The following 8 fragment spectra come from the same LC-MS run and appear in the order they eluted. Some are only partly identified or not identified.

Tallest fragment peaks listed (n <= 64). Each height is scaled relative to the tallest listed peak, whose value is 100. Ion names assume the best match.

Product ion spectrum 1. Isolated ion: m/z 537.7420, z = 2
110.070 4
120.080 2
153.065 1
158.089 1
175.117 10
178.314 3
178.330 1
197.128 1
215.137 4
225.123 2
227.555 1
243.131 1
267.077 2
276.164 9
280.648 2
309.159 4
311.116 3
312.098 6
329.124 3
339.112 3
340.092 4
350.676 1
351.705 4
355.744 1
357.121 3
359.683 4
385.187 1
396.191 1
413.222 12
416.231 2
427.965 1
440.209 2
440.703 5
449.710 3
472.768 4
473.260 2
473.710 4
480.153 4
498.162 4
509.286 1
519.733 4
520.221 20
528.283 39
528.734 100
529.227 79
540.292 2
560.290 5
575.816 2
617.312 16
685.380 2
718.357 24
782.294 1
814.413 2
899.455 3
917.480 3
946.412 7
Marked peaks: 528.734 is parent-H2O++; 529.227 is parent-NH3++; 718.357 is y6; 617.312 is y5; 413.222 is y3; 175.117 is y1; 276.164 is y2; 946.412 is y7; 560.290 is y4; 110.070 is immonium H; 359.683 is y6++; 498.162 is b4-NH3; 473.710 is y7++; 309.159 is y5++; 340.092 is b2-NH3; 329.124 is a2; 357.121 is b2; 339.112 is b2-H2O; 280.648 is y4++; 120.080 is immonium F; 350.676 is y6-H2O++; 158.089 is y1-NH3
Best hit: QC[+125.0477]TGFHTR (confidence 99%)
Mods: N-ethylmaleimide on C2
Molecular formula: C45H67N15O14S
Monoisotopic mass: 1073.4713 Da
Bond coverage: 7 of 7
Measured neutral mass: 1073.469 Da
Residues whose order the peaks leave open: none

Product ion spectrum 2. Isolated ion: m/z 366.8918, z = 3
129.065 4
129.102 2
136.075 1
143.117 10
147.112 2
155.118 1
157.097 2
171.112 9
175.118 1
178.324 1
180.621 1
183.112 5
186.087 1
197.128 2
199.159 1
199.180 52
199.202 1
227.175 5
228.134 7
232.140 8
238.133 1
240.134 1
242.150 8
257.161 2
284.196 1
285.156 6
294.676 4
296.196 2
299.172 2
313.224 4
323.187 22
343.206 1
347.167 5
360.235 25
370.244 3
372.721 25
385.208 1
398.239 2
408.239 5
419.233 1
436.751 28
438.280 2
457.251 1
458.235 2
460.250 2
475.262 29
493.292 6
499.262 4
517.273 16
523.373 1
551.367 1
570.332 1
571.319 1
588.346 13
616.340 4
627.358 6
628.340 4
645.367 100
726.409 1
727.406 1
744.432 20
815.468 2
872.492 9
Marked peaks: 645.367 is y6; 199.180 is a2; 475.262 is y4; 436.751 is y9++; 372.721 is y7++; 360.235 is y3; 323.187 is y6++; 744.432 is y7; 588.346 is y5; 143.117 is internal-IG-CO; 171.112 is internal-IG; 872.492 is y9; 242.150 is internal-IGA; 228.134 is internal-GAV; 627.358 is y6-H2O; 493.292 is y10++; 285.156 is internal-GAVG; 408.239 is y8++; 227.175 is b2; 294.676 is y5++; 129.065 is internal-GA; 628.340 is y6-NH3; 815.468 is y8; 157.097 is internal-VG; 147.112 is y1; 129.102 is y1-H2O; 458.235 is y4-NH3; 457.251 is y4-H2O; 385.208 is internal-VGLD; 727.406 is y7-NH3; 343.206 is y3-NH3; 570.332 is y5-H2O; 238.133 is y4++; 180.621 is y3++; 284.196 is b3; 571.319 is y5-NH3
Best hit: LIGAVGLDGRK (confidence 99%)
Mods: none
Molecular formula: C48H87N15O14
Monoisotopic mass: 1097.6557 Da
Bond coverage: 9 of 10
Measured neutral mass: 1097.654 Da
Residues whose order the peaks leave open: G9-R10

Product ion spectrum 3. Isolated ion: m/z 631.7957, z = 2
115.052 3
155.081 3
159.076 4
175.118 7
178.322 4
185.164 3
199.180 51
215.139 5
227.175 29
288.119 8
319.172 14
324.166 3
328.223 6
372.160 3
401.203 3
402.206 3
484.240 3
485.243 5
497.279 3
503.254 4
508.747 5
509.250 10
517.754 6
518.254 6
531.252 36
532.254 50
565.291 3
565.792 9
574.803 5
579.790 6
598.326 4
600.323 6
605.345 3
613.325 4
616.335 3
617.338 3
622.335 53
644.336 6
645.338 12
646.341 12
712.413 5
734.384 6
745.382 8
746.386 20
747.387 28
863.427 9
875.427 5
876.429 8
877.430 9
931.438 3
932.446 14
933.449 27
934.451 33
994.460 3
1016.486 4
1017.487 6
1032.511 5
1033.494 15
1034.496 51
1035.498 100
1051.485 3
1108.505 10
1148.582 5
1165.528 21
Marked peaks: 1165.528 is y11; 1108.505 is y10; 863.427 is y7; 175.118 is y1; 734.384 is y6; 155.081 is b2; 1051.485 is y9; 605.345 is y5; 994.460 is y8
Best hit: PGGGMEESMLVR (confidence 90%)
Mods: none
Molecular formula: C51H87N15O18S2
Monoisotopic mass: 1261.5795 Da
Bond coverage: 8 of 11
Measured neutral mass: 1261.577 Da
Residues whose order the peaks leave open: S8-V11

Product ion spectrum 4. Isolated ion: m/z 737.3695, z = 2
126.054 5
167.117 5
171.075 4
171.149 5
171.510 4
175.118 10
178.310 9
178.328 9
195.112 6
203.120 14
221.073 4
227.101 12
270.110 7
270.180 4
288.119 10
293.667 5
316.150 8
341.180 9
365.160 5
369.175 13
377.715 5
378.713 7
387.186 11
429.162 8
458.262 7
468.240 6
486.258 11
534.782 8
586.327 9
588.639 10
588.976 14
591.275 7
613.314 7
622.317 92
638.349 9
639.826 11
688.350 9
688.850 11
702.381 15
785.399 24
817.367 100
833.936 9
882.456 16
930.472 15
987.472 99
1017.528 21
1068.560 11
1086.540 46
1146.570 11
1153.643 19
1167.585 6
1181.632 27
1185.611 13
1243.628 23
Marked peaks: 817.367 is y7; 987.472 is y9; 1086.540 is y10; 882.456 is b9; 369.175 is b4-H2O; 1185.611 is y11; 227.101 is internal-PE; 486.258 is b5; 387.186 is b4; 288.119 is b3; 175.118 is y1; 638.349 is b7-H2O; 316.150 is internal-DTV; 458.262 is a5; 591.275 is y5; 270.110 is b3-H2O; 468.240 is b5-H2O; 270.180 is internal-VGL
Best hit: ADTVVGLPEGTEER selected as M+1 (confidence 80%)
Measured neutral mass: 1472.724 Da (M+1 peak)

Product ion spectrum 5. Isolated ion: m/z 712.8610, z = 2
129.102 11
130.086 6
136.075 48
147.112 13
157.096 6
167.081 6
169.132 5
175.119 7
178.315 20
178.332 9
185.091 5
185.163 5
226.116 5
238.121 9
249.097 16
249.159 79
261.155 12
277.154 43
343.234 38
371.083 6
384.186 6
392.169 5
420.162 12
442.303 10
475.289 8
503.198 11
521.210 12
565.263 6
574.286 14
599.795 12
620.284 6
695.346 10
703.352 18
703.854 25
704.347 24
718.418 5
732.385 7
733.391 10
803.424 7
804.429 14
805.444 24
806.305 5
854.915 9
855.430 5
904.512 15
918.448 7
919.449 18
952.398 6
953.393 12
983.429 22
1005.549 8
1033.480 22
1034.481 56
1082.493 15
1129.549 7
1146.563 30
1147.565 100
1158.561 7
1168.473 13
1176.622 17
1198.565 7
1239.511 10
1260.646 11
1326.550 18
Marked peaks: 343.234 is y3; 703.854 is parent-H2O++; 805.444 is y7; 704.347 is parent-NH3++; 983.429 is b9; 1176.622 is y11; 249.097 is b2; 1082.493 is b10; 904.512 is y8; 147.112 is y1; 420.162 is b4; 521.210 is b5; 129.102 is y1-H2O; 503.198 is b5-H2O; 442.303 is y4; 1005.549 is y9; 130.086 is y1-NH3; 620.284 is b6; 718.418 is y6; 392.169 is a4
Best hit: [-18.0106]-EHGNTVSFEVPVK (confidence 70%)
Measured neutral mass: 1423.707 Da

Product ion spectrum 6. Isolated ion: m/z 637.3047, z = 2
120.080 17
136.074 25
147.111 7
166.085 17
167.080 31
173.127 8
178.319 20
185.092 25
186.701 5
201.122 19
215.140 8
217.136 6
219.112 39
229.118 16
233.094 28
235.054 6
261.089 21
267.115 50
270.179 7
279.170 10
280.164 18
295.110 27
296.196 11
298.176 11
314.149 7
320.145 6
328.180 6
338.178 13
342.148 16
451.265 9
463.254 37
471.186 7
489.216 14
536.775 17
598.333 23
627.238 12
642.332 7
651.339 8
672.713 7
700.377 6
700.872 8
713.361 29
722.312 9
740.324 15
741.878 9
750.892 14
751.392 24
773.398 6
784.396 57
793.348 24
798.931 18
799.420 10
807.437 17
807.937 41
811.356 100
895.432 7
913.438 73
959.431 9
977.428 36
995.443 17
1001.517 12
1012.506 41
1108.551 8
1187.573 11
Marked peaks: 913.438 is y7; 784.396 is y6; 1012.506 is y8; 713.361 is y5; 233.094 is a2; 136.074 is immonium Y; 598.333 is y4; 261.089 is b2; 120.080 is immonium F; 342.148 is b3-H2O; 338.178 is y2; 451.265 is y3; 895.432 is y7-H2O; 471.186 is b4-H2O
Best hit: EMVEADFLYR selected as M+1 (confidence 90%)
Mods: none
Molecular formula: C57H85N13O18S
Monoisotopic mass: 1271.5856 Da
Bond coverage: 7 of 9
Taxon: Rhodotorula toruloides
Measured neutral mass: 1272.595 Da (M+1 peak)
Residues whose order the peaks leave open: E1-M2, Y9-R10

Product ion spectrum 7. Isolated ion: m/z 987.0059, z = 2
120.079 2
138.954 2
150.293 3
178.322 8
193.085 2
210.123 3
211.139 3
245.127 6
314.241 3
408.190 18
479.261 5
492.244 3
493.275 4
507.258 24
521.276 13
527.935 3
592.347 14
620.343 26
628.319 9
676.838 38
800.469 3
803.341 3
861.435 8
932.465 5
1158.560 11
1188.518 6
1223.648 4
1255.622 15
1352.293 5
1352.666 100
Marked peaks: 1352.666 is y14; 676.838 is y14++; 620.343 is b5; 507.258 is internal-PFYV; 408.190 is internal-PFY; 1255.622 is y13; 592.347 is a5; 521.276 is b4; 1158.560 is y12; 628.319 is y13++; 861.435 is y9; 245.127 is internal-PF; 932.465 is y10; 492.244 is internal-PPPEA; 120.079 is immonium F
Best hit: IPFYVPPPEAPAPSSSTSK selected as M+1 (confidence 90%)
Mods: none
Molecular formula: C92H138N20O28
Monoisotopic mass: 1970.9989 Da
Bond coverage: 6 of 18
Measured neutral mass: 1971.997 Da (M+1 peak)
Residues whose order the peaks leave open: I1-Y4, P8-E9, P11-K19

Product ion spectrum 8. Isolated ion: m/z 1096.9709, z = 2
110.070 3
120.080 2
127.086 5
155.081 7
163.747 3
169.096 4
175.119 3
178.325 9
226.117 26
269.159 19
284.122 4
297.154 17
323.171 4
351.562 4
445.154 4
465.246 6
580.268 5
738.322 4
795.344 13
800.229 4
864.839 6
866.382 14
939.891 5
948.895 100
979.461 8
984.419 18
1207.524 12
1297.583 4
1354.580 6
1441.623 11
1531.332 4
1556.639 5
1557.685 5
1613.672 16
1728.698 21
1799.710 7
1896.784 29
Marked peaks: 948.895 is y16++; 1896.784 is y16; 226.117 is b3; 1728.698 is y14; 269.159 is a4; 984.419 is y17++; 297.154 is b4; 1613.672 is y13; 866.382 is y7; 795.344 is y6; 1207.524 is y9; 1441.623 is y11; 979.461 is y8; 1799.710 is y15; 155.081 is b2; 465.246 is b6; 1354.580 is y10; 864.839 is y14++; 939.891 is y16-H2O++; 127.086 is a2; 1556.639 is y12; 580.268 is b7; 738.322 is y5; 169.096 is internal-PA; 284.122 is internal-PAN[+0.9840]; 175.119 is y1; 120.080 is immonium F
Best hit: GPAAPAN[+0.9840]GDSFC[+125.0477]IAGSC[+125.0477]TFR (confidence 99%)
Mods: deamidation on N7, N-ethylmaleimide on C12 and N-ethylmaleimide on C17
Molecular formula: C94H137N25O32S2
Monoisotopic mass: 2191.9303 Da
Bond coverage: 15 of 19
Measured neutral mass: 2191.927 Da
Residues whose order the peaks leave open: G1-P2, S16-F19

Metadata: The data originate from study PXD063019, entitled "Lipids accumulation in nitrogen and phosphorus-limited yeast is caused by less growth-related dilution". The study covers Yarrowia lipolytica and Rhodotorula toruloides. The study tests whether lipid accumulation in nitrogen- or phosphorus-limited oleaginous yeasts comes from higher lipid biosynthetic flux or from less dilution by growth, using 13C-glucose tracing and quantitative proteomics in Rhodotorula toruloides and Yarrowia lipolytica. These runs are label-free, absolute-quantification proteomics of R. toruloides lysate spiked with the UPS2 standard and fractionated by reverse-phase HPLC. The sample: strain: IFO0880; material: cells; method: label-free data-dependent acquisition, Orbitrap Fusion Lumos. Proteolytic enzyme: trypsin. Precursor fragmentation: HCD.